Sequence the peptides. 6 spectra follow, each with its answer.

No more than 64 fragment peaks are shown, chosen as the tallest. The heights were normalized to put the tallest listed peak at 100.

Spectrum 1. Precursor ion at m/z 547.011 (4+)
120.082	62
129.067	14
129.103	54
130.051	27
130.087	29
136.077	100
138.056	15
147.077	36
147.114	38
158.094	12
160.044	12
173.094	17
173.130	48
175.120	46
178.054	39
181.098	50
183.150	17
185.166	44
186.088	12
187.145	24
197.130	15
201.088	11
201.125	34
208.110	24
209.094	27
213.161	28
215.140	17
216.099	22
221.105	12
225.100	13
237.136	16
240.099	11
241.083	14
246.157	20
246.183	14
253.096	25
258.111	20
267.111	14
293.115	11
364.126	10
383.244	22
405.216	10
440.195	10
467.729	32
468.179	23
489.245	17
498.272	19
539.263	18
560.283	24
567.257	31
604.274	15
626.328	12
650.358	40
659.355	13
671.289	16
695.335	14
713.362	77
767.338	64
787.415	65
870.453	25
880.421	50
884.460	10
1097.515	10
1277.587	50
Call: QPLTVEHM[Oxidation]YEDISQDHVK
Conf.: highly likely, 90%
Intensity explained: 33%
Precursor neutral mass: 2184.015 Da
Residues whose order the peaks leave open: Q1-I12
Peak annotations: 129.103: y1-H2O; 130.087: y1-NH3; 136.077: immonium Y; 147.114: y1; 208.110: b2-H2O; 209.094: b2-NH3; 246.183: y2; 383.244: y3; 405.216: y7-NH3 2+; 467.729: b8-H2O 2+; 498.272: y4; 626.328: y5; 650.358: b6-H2O; 713.362: y6; 787.415: b7-H2O; 1097.515: b9-H2O

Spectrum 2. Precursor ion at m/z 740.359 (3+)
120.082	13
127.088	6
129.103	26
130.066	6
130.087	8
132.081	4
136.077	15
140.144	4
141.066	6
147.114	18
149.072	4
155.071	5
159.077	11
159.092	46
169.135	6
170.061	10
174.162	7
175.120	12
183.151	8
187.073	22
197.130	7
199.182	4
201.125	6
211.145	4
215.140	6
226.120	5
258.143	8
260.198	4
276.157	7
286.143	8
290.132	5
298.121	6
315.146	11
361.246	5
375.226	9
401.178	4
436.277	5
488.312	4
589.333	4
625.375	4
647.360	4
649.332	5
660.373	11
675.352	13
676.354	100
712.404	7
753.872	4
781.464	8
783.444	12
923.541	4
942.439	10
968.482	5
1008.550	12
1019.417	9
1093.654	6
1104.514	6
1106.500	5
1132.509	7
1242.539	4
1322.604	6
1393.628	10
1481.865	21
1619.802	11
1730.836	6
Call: GEVWQLLAGC[Carbamidomethyl]HNNDHLVEK
Conf.: almost certain, 99%
Intensity explained: 34%
Precursor neutral mass: 2218.055 Da
Residues whose order the peaks leave open: G1-E2, W4-Q5, G9-H11, N12-D14
Peak annotations: 129.103: y1-H2O; 130.066: y2-NH3 2+; 130.087: y1-NH3; 147.114: y1; 159.077: a2; 159.092: immonium W; 187.073: b2; 258.143: a3; 276.157: y2; 286.143: b3; 375.226: y3; 488.312: y4; 625.375: y5; 753.872: y13 2+; 968.482: y8; 1322.604: y11; 1393.628: y12; 1619.802: y14; 1730.836: y15-NH3

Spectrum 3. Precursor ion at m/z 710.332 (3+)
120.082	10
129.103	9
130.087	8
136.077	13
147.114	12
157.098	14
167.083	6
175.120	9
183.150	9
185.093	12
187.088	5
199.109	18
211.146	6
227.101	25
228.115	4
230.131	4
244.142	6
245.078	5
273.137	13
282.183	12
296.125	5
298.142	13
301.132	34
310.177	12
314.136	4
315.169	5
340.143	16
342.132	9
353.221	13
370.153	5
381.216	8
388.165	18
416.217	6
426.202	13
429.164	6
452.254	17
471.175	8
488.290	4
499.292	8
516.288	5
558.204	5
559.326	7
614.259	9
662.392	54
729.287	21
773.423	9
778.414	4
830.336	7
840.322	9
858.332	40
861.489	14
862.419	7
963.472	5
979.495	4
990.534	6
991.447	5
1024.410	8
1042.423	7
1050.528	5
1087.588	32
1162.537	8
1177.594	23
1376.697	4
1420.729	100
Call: HYSPEDEPSPEAQPIAAYK
Conf.: almost certain, 99%
Intensity explained: 64%
Precursor neutral mass: 2127.974 Da
Residues whose order the peaks leave open: H1-Y2, P4-E5, P8-S9, A12-Q13, P14-I15
Peak annotations: 129.103: y1-H2O; 130.087: y1-NH3; 136.077: immonium Y; 147.114: y1; 157.098: int(SP-CO); 167.083: int(SP-H2O); 183.150: int(PI-CO); 185.093: int(SP); 211.146: int(PI); 245.078: int(ED); 273.137: a2; 282.183: int(PIA); 296.125: int(SPE-H2O); 298.142: int(PEA); 301.132: b2; 310.177: y2; 314.136: int(SPE); 342.132: int(PED); 353.221: int(PIAA); 370.153: b3-H2O; 381.216: y3; 388.165: b3; 426.202: int(PEAQ); 429.164: int(SPED); 452.254: y4; 471.175: int(PEDE); 516.288: int(PIAAY); 614.259: b5; 662.392: y6; 729.287: b6; 773.423: y7-NH3; 830.336: a7; 840.322: b7-H2O; 858.332: b7; 861.489: y8; 862.419: y16-H2O 2+; 990.534: y9; 1024.410: b9-H2O; 1042.423: b9; 1087.588: y10

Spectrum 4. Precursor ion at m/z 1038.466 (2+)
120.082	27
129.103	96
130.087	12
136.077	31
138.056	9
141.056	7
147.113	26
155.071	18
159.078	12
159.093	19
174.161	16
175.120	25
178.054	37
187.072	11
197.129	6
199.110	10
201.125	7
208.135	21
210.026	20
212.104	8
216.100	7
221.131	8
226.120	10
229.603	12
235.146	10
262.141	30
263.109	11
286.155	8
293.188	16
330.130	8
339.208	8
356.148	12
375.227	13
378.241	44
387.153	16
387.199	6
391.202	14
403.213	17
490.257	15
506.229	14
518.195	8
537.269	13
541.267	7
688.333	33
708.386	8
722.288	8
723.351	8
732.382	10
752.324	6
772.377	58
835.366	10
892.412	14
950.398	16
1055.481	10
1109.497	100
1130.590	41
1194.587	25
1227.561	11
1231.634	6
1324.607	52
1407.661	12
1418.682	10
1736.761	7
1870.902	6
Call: FKDDVM[Oxidation]PATYC[Carbamidomethyl]EIDLDK
Conf.: almost certain, 99%
Intensity explained: 38%
Precursor neutral mass: 2074.917 Da
Residues whose order the peaks leave open: F1-D3, V5-M6, A8-T9, E12-I13
Peak annotations: 120.082: immonium F; 129.103: y1-H2O; 130.087: y1-NH3; 136.077: immonium Y; 147.113: y1; 262.141: y2; 330.130: int(DDV); 375.227: y3; 391.202: b3; 490.257: y4; 506.229: b4; 518.195: int(C[Carbamidomethyl]EID); 688.333: b6-CH4SO; 722.288: int(PATYC[Carbamidomethyl]E); 732.382: y6; 752.324: b6; 892.412: y7; 1055.481: y8; 1227.561: y10; 1324.607: y11; 1407.661: y12-CH4SO

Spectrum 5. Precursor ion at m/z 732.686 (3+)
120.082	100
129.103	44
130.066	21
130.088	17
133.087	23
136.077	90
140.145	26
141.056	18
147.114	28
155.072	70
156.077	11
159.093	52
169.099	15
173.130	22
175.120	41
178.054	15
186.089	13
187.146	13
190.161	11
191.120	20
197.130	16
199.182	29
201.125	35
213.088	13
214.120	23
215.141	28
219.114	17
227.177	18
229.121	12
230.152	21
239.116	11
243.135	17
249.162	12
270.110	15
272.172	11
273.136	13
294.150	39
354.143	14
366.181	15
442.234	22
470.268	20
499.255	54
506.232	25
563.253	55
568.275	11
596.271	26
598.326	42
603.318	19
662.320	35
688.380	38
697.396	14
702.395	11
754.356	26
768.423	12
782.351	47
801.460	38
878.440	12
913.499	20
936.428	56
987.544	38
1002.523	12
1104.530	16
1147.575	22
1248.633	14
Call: IETDHWPGPPSFAVVGPDM[Oxidation]K
Conf.: highly likely, 90%
Intensity explained: 47%
Precursor neutral mass: 2195.036 Da
Residues whose order the peaks leave open: I1-E2, T3-H5, P7-G8, P9-V14, P17-D18
Peak annotations: 120.082: immonium F; 129.103: y1-H2O; 130.088: y1-NH3; 147.114: y1; 159.093: immonium W; 215.141: a2; 230.152: y2-CH4SO; 243.135: b2; 270.110: int(GPD); 294.150: y2; 354.143: int(TDH); 442.234: y4-CH4SO; 499.255: y5-CH4SO; 506.232: y4; 563.253: y5; 568.275: a5; 596.271: b5; 598.326: y6-CH4SO; 662.320: y6; 697.396: y7-CH4SO; 754.356: a6; 782.351: b6; 936.428: b8

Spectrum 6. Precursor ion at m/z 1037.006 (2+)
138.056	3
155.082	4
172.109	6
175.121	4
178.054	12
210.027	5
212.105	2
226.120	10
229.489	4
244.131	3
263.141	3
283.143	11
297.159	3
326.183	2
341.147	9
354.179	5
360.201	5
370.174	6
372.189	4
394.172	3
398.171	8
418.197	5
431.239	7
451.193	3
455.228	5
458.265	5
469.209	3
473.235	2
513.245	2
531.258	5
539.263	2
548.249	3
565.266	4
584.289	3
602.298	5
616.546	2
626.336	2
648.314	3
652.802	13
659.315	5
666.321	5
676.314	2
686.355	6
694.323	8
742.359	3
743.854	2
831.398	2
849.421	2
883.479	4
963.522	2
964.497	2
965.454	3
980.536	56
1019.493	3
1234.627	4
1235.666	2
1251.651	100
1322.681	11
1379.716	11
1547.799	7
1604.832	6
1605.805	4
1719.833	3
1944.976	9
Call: GSPGADGPAGAPGTPGPQGIAGQR
Conf.: highly likely, 90%
Intensity explained: 19%
Precursor neutral mass: 2071.997 Da
Residues whose order the peaks leave open: G1-A5, D6-A11, P12-T14, G16-I20, G22-Q23
Peak annotations: 175.121: y1; 360.201: y3; 370.174: b5; 431.239: y4; 883.479: y9; 980.536: y10; 1235.666: y13

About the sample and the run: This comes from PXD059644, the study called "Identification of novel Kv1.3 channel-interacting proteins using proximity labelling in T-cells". Species sampled: Homo sapiens. The sample was digested using trypsin. The instrument was Q Exactive. Processing: isotope clusters collapsed and converted to charge 1; other peaks left as measured.